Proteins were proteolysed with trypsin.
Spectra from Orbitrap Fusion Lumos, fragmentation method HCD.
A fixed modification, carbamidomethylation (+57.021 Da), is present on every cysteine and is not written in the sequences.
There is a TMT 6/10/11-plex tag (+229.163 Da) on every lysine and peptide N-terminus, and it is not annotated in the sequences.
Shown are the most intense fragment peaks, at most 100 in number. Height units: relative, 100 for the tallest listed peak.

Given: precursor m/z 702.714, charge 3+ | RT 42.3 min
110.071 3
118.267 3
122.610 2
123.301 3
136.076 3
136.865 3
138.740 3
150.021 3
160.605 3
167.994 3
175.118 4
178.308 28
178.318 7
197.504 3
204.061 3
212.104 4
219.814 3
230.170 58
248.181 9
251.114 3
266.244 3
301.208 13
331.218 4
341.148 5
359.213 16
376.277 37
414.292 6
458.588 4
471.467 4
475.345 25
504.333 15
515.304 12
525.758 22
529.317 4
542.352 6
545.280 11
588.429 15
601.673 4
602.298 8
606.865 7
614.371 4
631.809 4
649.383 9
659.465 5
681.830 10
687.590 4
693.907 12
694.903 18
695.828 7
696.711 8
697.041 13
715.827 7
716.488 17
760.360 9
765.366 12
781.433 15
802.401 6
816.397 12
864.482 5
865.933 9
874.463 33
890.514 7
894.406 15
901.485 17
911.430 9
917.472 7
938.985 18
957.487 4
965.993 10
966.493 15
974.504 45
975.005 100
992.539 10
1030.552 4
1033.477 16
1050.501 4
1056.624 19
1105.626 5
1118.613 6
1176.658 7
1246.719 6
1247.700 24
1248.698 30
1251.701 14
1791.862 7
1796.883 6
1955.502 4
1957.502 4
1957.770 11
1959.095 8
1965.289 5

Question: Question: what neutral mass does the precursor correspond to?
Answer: The value is 2105.120 Da, the product of (m/z − 1.00728) and 3.

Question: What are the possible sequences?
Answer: EGEGYERPNEGAIVK
Chance of being right: 99%

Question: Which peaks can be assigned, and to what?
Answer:
| m/z | ion |
|---|---|
| 230.170 | whole tag |
| 376.277 | y1 |
| 874.463 | y14++ |
| 475.345 | y2 |
| 525.758 | b7++ |
| 1056.624 | y8 |
| 716.488 | y5 |
| 1033.477 | b7-NH3 |
| 359.213 | b1 |
| 781.433 | y12++ |
| 588.429 | y3 |
| 894.406 | b6 |
| 697.041 | precursor-NH3+++ |
| 816.397 | b13++ |
| 765.366 | b5 |
| 545.280 | b3 |
| 865.933 | b14++ |
| 696.711 | precursor-H2O+++ |
| 602.298 | b4 |
| 715.827 | b11-NH3++ |
| 606.865 | y9++ |
| 695.828 | b10++ |
| 659.465 | y4 |
| 341.148 | int PNE |
| 1050.501 | b7 |
| 331.218 | a1 |
| 136.076 | imm. Y |
Looks chimeric with: ALQNTCLK (2+), giving b2 414.292, b3 542.352, y5 864.482, b6 917.472, y6 992.539, b7 1030.552, y7 1105.626